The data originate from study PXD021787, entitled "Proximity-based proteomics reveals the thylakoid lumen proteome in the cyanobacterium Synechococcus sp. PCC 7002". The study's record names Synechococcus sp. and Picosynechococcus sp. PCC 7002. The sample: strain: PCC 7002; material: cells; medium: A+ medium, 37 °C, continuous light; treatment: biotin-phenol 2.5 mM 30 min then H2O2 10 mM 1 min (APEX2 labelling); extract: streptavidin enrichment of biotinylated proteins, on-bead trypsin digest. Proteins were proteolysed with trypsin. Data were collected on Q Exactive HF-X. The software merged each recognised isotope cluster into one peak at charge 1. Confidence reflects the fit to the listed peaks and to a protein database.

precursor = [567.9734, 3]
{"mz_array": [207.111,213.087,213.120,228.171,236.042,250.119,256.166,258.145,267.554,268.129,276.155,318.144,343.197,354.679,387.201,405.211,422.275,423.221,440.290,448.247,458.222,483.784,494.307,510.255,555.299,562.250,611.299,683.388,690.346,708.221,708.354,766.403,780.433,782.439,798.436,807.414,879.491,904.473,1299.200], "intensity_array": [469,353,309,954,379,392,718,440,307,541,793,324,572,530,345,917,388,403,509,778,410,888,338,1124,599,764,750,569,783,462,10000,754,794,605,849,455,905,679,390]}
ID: (ac)-AVKVDKDPVPTSFEK
Est. probability: 0.55
Lower-ranked matches: AVK(ac)VDKDPVPTSFEK (0.40)
Protein match: Photosystem I P700 chlorophyll a apoprotein A1 (psaA, P17154) | Location: 2-16
Fragment ions (best match):
708.354,y6
510.255,y4
228.171,int VK
405.211,y3-H2O
798.436,b7
780.433,b7-H2O
276.155,y2
690.346,y6-H2O
448.247,b8++
562.250,int PTSFE
611.299,y5
904.473,y8
343.197,int KVD
354.679,y6++
440.290,b4
807.414,y7
258.145,y2-H2O
458.222,int VDKD
423.221,y3
422.275,b4-H2O
213.087,int DP
213.120,b2